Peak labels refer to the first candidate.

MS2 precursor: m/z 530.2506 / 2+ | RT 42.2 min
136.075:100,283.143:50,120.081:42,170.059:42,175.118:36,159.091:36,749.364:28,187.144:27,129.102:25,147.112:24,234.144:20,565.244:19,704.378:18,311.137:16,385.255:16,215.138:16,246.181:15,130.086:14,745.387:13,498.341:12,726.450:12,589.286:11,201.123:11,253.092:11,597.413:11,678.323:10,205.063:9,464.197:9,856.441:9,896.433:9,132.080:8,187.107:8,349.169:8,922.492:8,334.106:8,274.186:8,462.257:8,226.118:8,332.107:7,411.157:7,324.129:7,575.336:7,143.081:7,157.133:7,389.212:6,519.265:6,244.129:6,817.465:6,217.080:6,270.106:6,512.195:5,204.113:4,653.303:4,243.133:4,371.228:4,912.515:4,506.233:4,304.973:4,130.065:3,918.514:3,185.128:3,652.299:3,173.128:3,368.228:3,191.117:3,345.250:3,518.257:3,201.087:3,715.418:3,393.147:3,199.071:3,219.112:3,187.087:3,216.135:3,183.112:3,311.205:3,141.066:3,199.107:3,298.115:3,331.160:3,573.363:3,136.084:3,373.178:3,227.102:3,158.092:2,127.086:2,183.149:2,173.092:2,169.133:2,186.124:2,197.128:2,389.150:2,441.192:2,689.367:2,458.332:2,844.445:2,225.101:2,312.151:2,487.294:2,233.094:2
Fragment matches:
- y1, 147.112
- y2, 234.144
- y3, 349.169
- y4, 464.197
- y5, 565.244
- y6, 678.323
- y7, 749.364
- y8, 896.433
- b2, 311.137
- y1-H2O, 129.102
- y1-NH3, 130.086
- y2-H2O, 216.135
- y3-H2O, 331.160
- a2, 283.143
- int TDD, 332.107
- imm F, 120.081
- imm Y, 136.075
Matches:
1) YFALTDDSK, 99%
Precursor mass error: -5.1 ppm
Share of listed intensity explained: 40%
Backbone bonds with an ion: 8 of 8
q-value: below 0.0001
Protein's organism: Mus musculus
Observed mass: 1058.487 Da
Residues whose order the peaks leave open: none
Another precursor seems to contribute: DHASIQMNVAEVDR, 3+, precursor 528.92. Ions: y1 175.118, b2 253.092, b3 324.129, y3 389.212, y4 518.257, b6 652.299

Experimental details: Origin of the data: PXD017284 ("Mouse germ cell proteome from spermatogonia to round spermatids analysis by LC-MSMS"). The specimen is from Mus musculus. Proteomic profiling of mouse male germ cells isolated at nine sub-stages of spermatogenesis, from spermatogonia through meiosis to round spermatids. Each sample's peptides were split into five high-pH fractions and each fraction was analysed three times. Experimental condition: material: male germ cells; fraction: fraction 1. The enzyme used for digestion was trypsin. The peptide ions were fragmented by HCD; the mass spectrometer was Q Exactive HF.